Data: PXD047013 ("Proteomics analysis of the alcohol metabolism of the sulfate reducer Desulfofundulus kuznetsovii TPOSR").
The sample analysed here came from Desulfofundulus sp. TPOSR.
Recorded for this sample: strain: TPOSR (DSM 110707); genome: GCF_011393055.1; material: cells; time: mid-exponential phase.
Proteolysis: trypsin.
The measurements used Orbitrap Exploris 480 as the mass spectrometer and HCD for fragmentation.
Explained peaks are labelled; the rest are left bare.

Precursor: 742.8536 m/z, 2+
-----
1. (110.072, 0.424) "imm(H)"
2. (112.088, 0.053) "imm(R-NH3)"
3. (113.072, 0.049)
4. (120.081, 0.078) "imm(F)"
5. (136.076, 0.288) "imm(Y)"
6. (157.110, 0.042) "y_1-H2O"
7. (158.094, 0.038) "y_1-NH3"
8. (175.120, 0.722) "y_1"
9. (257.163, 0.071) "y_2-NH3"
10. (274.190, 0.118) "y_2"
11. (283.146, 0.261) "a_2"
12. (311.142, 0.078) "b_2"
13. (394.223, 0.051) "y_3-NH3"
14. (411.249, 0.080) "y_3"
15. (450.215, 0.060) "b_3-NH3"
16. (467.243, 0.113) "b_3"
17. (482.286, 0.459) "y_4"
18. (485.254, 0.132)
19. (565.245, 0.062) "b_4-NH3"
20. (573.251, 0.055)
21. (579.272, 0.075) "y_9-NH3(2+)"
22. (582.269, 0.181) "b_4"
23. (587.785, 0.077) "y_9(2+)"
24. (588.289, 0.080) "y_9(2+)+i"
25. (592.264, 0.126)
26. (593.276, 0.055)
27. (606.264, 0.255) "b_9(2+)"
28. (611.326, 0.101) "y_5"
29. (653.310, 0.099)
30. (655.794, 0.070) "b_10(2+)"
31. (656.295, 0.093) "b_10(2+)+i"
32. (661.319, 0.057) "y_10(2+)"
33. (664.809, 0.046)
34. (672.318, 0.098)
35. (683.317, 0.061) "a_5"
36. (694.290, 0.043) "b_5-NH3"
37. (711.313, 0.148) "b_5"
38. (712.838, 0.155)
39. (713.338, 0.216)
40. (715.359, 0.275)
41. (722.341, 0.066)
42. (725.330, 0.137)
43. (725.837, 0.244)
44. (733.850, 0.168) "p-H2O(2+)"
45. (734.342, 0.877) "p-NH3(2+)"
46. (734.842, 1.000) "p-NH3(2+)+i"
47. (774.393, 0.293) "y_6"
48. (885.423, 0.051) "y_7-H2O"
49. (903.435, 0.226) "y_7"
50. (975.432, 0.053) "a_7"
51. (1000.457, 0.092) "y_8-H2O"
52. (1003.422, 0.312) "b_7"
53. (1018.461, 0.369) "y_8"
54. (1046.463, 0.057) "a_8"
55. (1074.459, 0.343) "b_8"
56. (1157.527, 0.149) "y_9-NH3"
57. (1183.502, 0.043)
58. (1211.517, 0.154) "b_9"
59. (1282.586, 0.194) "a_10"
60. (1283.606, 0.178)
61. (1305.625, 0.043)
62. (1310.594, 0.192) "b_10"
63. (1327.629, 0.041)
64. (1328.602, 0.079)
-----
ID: YFRDEYEAHVR, confident
Molecular formula: C67H93N19O20
Error: +5.5 ppm
Matched intensity: 80%
Order taken from the database: none